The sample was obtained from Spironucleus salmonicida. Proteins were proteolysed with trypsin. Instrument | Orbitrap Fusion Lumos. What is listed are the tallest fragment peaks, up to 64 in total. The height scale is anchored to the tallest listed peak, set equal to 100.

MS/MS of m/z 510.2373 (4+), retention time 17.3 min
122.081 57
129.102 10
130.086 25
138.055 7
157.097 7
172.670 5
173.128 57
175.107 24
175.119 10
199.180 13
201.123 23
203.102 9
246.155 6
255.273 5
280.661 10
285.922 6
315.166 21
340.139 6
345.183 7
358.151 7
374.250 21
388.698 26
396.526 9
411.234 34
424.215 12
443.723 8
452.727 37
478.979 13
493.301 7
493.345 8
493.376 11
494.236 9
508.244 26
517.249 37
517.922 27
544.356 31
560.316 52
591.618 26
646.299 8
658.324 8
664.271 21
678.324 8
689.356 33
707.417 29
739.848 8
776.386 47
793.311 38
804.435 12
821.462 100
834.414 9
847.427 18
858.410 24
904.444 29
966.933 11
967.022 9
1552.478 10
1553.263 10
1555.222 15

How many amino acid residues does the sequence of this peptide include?
20 amino acid residues.

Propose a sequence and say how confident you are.
TTGYHGGLAM(ox)EGASEGEKAR, secure, 99%

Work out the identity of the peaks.
- 175.107: a2
- 175.119: y1
- 203.102: b2
- 246.155: y2
- 280.661: y5++
- 315.166: internal GEK
- 345.183: y6++
- 358.151: internal GYH
- 374.250: y3
- 388.698: y7++
- 424.215: y8++
- 443.723: y9-H2O++
- 452.727: y9++
- 494.236: prec-CH4SO++++
- 508.244: y10-H2O++
- 517.249: y10++
- 560.316: y5
- 646.299: y19+++
- 689.356: y6
- 739.848: y15++
- 776.386: y7
- 847.427: y8
- 858.410: b9
- 904.444: y9

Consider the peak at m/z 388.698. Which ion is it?
m/z 388.698, ion y7++, the last 7 residues (SEGEKAR), charge 2+.

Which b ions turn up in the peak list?
b2 and b9.

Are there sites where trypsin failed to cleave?
missed=1; after K18.